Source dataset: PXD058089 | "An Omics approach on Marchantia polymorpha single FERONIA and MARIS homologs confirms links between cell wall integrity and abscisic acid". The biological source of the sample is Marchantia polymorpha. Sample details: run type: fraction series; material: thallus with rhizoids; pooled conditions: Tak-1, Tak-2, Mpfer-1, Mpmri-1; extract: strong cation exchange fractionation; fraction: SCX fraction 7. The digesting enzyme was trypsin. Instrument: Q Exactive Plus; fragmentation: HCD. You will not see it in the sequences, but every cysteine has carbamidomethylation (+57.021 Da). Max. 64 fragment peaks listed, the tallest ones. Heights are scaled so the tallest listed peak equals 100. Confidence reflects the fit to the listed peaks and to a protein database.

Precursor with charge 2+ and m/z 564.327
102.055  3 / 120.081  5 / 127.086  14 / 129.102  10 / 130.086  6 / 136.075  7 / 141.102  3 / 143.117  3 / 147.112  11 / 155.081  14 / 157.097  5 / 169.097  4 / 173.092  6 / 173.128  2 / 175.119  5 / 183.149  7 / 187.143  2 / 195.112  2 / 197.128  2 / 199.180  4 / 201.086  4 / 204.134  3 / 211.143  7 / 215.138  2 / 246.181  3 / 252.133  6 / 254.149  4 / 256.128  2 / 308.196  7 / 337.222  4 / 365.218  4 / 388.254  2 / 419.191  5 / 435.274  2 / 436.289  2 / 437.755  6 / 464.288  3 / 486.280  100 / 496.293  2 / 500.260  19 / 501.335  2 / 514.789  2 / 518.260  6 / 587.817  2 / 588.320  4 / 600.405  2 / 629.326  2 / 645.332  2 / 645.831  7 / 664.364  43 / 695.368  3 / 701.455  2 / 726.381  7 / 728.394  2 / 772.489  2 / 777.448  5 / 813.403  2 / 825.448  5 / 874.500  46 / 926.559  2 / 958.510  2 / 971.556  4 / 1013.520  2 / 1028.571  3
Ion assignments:
internal-GP-28 127.086
a2 129.102
y1-17 130.086
immonium Y 136.075
y1 147.112
internal-GP 155.081
b2 157.097
internal-PI-28 183.149
internal-PP 195.112
internal-PI 211.143
y2 246.181
internal-GPP 252.133
b3 254.149
internal-PSA 256.128
internal-PPI 308.196
internal-GPPI 365.218
internal-PSAY 419.191
a5 436.289
y8^2 437.755
b5 464.288
y9^2 486.280
y10^2 514.789
internal-PSAYV 518.260
internal-PIPSAY 629.326
y6 664.364
y7 777.448
y8 874.500
y9 971.556
y10 1028.571
Best hit: VGPPIPSAYVK
Posterior probability: 0.99
Next best: none close
Share of listed intensity explained: 72%; Residues whose order the peaks leave open: P6-Y9